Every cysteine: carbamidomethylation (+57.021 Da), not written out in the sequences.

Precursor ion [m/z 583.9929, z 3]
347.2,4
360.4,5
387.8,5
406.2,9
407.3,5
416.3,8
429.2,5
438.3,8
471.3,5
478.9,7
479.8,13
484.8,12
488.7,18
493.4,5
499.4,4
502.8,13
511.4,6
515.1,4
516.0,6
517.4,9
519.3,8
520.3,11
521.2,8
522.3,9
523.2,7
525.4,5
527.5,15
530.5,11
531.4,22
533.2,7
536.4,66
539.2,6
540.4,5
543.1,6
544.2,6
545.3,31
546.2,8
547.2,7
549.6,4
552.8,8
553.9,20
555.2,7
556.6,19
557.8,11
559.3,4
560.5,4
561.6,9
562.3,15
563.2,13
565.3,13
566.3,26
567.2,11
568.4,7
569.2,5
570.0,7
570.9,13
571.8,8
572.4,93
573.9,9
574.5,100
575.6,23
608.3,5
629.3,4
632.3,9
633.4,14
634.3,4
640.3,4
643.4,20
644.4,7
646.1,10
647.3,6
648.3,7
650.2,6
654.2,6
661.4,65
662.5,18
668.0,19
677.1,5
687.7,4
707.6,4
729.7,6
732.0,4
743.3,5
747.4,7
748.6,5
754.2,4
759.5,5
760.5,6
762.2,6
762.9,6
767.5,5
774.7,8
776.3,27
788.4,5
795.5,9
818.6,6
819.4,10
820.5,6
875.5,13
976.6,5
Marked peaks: 416.3 = y4, 438.3 = y9^2+ or b8^2+, 488.7 = b9^2+, 517.4 = y5, 536.4 = y15^3+ or b10-H2O^2+, 545.3 = b10^2+, 574.5 = y6, 575.6 = y6 13C, 648.3 = b6, 661.4 = y7, 662.5 = y7 13C, 668.0 = b13^2+, 747.4 = b7, 774.7 = y8, 875.5 = y9 or b8, 976.6 = b9
First choice: SGRFVTVQTISGTGALR
Reliability: very strong, 99%
Mods: none
Elemental formula: C75H128N24O24
Theoretical neutral mass: 1748.9533 Da
Matched intensity: 34%
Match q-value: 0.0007
Species: Mus musculus
Residues whose order the peaks leave open: S1-T6, Q8-T9, G14-R17

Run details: Taxonomy: Mus musculus. Proteins were subjected to digestion with trypsin. Acquisition: CID on LTQ Orbitrap Elite. Low-resolution MS/MS; allow 0.5 m/z on fragment masses.